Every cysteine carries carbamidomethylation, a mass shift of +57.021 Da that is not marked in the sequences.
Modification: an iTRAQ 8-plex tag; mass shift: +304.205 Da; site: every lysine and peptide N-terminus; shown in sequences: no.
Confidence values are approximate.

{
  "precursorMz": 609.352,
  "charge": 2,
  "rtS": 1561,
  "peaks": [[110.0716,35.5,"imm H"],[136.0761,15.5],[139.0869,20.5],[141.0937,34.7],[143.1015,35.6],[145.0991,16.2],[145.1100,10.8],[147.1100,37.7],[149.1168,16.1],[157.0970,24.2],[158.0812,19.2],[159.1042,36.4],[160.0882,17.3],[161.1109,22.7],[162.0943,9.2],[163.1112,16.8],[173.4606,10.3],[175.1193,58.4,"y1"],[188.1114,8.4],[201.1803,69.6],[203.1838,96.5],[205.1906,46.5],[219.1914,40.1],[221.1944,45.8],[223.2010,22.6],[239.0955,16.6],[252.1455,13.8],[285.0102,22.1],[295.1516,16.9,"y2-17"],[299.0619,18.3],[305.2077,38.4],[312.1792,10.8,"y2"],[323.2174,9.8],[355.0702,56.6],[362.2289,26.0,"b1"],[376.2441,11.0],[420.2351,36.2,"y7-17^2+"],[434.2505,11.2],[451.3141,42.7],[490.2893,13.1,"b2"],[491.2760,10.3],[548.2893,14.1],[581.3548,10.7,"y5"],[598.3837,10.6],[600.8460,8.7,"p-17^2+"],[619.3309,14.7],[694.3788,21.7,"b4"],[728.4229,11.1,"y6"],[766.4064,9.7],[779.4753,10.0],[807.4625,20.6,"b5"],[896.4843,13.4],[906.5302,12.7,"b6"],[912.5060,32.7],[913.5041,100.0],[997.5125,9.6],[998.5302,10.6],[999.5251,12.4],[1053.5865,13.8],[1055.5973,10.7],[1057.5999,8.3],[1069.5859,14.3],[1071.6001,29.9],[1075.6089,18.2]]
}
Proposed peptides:
  GQFGIVHR, 99%
Mods: only the fixed ones
Formula: C48[13C]7H88N17[15N]O13
Intensity explained: 18%
Bonds covered: 7 of 7
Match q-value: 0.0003
Precursor neutral mass: 1216.689 Da
Residues the ladder does not order: none

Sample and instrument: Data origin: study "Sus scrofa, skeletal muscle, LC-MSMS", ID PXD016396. Origin (species): Sus scrofa domesticus. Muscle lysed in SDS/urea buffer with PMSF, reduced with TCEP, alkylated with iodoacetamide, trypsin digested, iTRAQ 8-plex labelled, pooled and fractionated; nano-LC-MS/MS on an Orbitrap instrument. Sample conditions: run type: fraction series; strain: Duroc x Landrace x Large White crossbred; material: longissimus dorsi skeletal muscle; multiplexed diets: control (1.31% lysine), lysine deficiency (0.83% lysine), lysine rescue, pooled reference; fraction: 8. Enzyme used for proteolysis: trypsin. Run on Orbitrap Fusion, fragmented with HCD.